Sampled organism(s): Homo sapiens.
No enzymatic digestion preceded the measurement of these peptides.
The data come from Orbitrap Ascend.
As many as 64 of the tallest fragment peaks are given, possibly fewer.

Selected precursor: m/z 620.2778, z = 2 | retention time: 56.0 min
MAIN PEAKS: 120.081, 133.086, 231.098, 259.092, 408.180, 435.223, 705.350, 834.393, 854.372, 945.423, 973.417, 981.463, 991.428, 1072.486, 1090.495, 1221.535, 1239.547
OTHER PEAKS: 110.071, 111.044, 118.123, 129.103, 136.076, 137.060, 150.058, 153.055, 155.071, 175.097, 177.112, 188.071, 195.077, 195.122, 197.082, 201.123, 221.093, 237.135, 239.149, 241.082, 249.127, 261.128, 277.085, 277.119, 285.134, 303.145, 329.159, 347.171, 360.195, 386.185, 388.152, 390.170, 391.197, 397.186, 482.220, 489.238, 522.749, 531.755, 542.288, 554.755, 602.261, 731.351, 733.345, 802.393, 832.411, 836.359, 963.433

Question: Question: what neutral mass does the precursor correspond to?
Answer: A neutral mass of 1238.541 Da follows from (m/z − 1.00728) × 2.

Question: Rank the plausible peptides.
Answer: EEFEYRHVM - 99%

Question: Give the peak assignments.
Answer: 1239.547 p, 981.463 y7, 991.428 b7, 973.417 b7-H2O, 834.393 y6, 705.350 y5, 1090.495 b8, 120.081 immonium F, 231.098 a2, 854.372 b6, 1072.486 b8-H2O, 259.092 b2, 241.082 b2-H2O, 249.127 y2, 542.288 y4, 836.359 b6-H2O, 110.071 immonium H, 963.433 a7, 237.135 int(HV), 277.119 int(EF), 136.076 immonium Y, 388.152 b3-H2O, 150.058 y1, 386.185 y3

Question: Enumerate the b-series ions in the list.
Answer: b2, b6, b7 and b8.

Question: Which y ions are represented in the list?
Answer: y1, y2, y3, y4, y5, y6 and y7.

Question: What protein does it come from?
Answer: Cyclin-dependent kinases regulatory subunit 1 (CKS1B, P61024), residues 15 to 23.